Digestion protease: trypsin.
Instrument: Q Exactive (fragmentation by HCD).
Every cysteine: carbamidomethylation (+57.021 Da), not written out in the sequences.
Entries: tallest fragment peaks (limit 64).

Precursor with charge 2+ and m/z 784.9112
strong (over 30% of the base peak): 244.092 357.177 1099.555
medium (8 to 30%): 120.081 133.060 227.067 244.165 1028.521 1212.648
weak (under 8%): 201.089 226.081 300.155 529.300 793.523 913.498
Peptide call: DQLIADLAEAVDAPK
Posterior probability: 0.99
Other possibilities: none found
Formula: C68H113N17O25
Error: -1.0 ppm
Intensity explained: 92%
Backbone bonds with an ion: 7 of 14
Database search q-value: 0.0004
Fragment annotation: 244.165 is y2 | 529.300 is y5 | 913.498 is y9 | 1028.521 is y10 | 1099.555 is y11 | 1212.648 is y12 | 244.092 is b2 | 357.177 is b3 | 226.081 is b2-H2O | 227.067 is b2-NH3 | 201.089 is int AE | 300.155 is int IAD